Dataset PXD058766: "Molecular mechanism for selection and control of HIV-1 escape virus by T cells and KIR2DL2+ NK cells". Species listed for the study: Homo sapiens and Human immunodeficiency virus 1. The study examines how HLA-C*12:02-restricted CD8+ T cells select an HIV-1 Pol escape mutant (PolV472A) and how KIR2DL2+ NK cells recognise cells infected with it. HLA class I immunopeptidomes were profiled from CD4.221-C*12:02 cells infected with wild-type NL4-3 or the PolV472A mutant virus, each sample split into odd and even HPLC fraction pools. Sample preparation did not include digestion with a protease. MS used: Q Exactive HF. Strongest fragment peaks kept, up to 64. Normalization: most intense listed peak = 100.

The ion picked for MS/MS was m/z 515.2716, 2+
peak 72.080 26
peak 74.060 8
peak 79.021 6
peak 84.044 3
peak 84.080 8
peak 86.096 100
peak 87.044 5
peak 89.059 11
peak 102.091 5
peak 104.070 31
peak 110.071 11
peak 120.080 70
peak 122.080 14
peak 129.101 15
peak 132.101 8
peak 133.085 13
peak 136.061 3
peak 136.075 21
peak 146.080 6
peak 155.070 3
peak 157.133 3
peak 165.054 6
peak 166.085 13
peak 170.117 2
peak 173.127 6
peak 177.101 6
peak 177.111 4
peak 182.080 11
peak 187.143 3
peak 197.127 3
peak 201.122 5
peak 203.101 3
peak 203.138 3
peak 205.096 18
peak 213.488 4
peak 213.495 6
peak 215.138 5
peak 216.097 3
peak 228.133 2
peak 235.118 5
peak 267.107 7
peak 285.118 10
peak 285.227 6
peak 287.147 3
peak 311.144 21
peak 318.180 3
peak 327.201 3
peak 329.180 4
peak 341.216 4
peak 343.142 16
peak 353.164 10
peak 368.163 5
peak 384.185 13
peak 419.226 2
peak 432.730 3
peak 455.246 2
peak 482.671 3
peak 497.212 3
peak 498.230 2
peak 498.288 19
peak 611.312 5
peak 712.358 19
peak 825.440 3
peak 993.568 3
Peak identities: 86.096 = immonium L/I, 120.080 = immonium F, 72.080 = immonium V, 712.358 = y6+, 205.096 = b2+, 384.185 = y3+, 110.071 = immonium H, 285.118 = y2+, 74.060 = immonium T, 267.107 = y2-H2O+, 177.101 = a2+, 611.312 = y5+, 215.138 = IT internal, 329.180 = ITN internal, 216.097 = TN internal, 84.044 = immonium E-H2O, 318.180 = b3+, 825.440 = y7+, 187.143 = IT-CO internal, 432.730 = y8-H2O++, 327.201 = NLV internal, 197.127 = IT-H2O internal, 419.226 = b4+, 228.133 = NL internal
Best candidate: FGITNLVEH [confident]
Modified residues: none | Precursor error: -0.4 ppm | Share of listed intensity explained: 51% | Cleavages seen: 5 of 8 | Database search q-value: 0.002 | From protein: U4/U6 small nuclear ribonucleoprotein Prp3 (PRPF3, O43395) | Position in protein: 412-420 | Organism: Homo sapiens | Stretches of unproven order: F1-G2, N5-L6, E8-H9